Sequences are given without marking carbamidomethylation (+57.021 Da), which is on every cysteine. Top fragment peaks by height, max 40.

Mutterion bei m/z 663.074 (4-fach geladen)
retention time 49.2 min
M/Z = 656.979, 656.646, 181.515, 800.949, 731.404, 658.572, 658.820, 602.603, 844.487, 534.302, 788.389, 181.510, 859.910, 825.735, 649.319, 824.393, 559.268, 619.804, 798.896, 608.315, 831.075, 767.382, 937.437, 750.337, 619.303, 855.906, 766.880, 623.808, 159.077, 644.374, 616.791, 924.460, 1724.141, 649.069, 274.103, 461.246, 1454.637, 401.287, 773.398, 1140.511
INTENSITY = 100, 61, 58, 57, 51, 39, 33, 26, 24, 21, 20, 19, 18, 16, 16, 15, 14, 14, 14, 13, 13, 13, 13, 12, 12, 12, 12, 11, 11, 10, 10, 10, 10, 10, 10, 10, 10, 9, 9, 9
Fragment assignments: [(159.077, "b2"), (401.287, "y3"), (559.268, "b10^2+"), (602.603, "b15^3+"), (644.374, "y6"), (658.572, "parent-18^4+"), (658.820, "parent-17^4+"), (731.404, "y7"), (750.337, "b20^3+"), (766.880, "y13^2+"), (767.382, "y13^2+ iso1"), (788.389, "y20^3+"), (824.393, "y14^2+"), (831.075, "y21^3+"), (844.487, "y8"), (859.910, "y15^2+")]
Call: GTQCDKIKADYECVHLSAGDLLR (fairly confident, 90%)
Modifications: only the fixed ones
Elemental formula: C111H181N33O38S2
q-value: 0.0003
Measured neutral mass: 2648.267 Da
Order not shown by the fragments: G1-T2, C4-K8, Y11-H15, A18-D20, L21-R23

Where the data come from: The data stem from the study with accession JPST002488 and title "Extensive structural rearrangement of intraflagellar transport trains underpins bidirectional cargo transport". The sample was prepared from Chlamydomonas reinhardtii. Recorded for this sample: strain: CC-4422 (dhc1b-3, mt+); genotype: dhc1b-3 temperature-sensitive dynein-2 heavy chain mutant; material: cilia; treatment: 34 °C for 10 hours, in situ DSSO cross-linking; medium: Tris-acetate-phosphate (TAP); extract: DSSO cross-linked peptides, size exclusion chromatography fraction; fraction: SEC B12. The proteins had been digested by trypsin. Note that the instrument was Orbitrap Eclipse.